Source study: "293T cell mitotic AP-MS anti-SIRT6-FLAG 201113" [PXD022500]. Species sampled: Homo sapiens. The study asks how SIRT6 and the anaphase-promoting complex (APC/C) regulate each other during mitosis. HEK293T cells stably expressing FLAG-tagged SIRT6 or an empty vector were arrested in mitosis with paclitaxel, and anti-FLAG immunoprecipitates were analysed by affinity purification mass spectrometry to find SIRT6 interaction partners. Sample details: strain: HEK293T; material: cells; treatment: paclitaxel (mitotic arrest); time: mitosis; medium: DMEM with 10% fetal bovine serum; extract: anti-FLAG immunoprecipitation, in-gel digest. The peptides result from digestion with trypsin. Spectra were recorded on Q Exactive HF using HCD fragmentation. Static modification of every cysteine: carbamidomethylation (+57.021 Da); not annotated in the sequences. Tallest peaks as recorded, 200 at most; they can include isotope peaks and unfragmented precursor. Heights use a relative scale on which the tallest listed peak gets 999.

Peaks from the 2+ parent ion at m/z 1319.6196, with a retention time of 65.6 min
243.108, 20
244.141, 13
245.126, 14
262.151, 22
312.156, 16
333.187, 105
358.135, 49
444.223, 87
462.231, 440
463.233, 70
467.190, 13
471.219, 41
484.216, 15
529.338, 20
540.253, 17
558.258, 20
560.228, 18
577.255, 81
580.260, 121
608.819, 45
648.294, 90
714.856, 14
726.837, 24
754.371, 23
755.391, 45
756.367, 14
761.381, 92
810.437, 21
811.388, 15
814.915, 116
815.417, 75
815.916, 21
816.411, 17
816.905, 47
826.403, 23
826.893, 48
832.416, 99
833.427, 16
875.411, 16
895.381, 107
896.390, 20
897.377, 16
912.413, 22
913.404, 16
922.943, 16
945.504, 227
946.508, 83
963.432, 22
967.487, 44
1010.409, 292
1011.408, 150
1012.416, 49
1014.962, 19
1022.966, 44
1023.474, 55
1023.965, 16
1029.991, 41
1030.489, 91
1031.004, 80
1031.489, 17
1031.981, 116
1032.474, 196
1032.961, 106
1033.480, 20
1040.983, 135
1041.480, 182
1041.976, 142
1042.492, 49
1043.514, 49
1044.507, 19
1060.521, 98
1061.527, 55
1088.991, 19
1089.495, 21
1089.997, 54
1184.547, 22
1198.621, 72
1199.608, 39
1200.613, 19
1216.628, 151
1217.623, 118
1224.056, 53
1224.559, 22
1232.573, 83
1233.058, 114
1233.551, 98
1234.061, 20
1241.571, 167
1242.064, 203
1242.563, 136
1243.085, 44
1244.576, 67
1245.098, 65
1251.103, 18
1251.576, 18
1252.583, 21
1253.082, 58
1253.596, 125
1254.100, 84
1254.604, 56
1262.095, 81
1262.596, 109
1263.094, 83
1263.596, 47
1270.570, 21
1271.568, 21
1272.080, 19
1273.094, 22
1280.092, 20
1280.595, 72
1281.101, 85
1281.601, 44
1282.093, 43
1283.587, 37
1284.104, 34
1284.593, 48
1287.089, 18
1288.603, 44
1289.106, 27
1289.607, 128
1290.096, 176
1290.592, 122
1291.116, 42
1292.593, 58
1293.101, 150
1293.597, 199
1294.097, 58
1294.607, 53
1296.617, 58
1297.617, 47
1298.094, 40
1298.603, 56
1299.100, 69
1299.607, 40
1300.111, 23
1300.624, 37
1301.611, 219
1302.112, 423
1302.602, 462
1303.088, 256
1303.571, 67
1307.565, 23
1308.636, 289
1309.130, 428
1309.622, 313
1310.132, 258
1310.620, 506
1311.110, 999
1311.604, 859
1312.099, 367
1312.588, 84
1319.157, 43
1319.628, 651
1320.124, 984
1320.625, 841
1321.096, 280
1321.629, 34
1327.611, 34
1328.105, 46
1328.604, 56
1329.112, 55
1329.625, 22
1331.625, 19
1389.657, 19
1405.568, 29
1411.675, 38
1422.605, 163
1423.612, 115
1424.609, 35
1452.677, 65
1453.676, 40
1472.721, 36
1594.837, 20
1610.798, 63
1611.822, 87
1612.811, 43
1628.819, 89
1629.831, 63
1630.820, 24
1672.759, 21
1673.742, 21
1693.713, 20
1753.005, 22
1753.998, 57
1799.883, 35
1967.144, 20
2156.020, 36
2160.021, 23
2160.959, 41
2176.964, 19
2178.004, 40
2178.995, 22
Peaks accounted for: 262.151 y_2, 333.187 y_3, 462.231 y_4, 577.255 y_5, 648.294 y_6, 761.381 y_7, 832.416 y_8, 945.504 y_9, 1060.521 y_10, 1216.628 y_11, 608.819 y_11^2, 714.856 y_13^2, 1628.819 y_15, 814.915 y_15^2, 1029.991 y_18^2, 1251.103 y_22^2, 580.260 b_5, 895.381 b_7, 1010.409 b_8, 1307.565 b_11, 1422.605 b_12, 1232.573 b_22^2, 244.141 y_2-H2O, 245.126 y_2-NH3, 444.223 y_4-H2O, 560.228 y_5-NH3, 1198.621 y_11-H2O, 1199.608 y_11-NH3, 1411.675 y_13-NH3, 1610.798 y_15-H2O, 1022.966 b_18-NH3^2, 1224.056 b_22-NH3^2, 1310.620 p-H2O^2, 1311.110 p-NH3^2, 484.216 internal-PDRD, 463.233 y_4+i, 815.417 y_15^2+i, 815.916 y_15^2+2i, 816.411 y_15^2+3i, 896.390 b_7+i, 946.508 y_9+i, 1011.408 b_8+i, 1012.416 b_8+2i, 1023.474 b_18-NH3^2+i, 1030.489 y_18^2+i, 1061.527 y_10+i, 1200.613 y_11-NH3+i, 1217.623 y_11+i, 1224.559 b_22-NH3^2+i, 1311.604 p-NH3^2+i, 1312.099 p-NH3^2+2i, 1423.612 b_12+i, 1424.609 b_12+2i, 1629.831 y_15+i
Rank 1: DTILDWEDSLPDRDLALADEASR, carrying a sodium ion in place of a proton (+21.982 Da) at an undetermined site
Reliability: good, 90%
From protein: NAD-dependent protein deacylase sirtuin-6 (SIRT6, Q8N6T7)
Position in protein: 183-205
Species: Homo sapiens
Precursor neutral mass: 2637.225 Da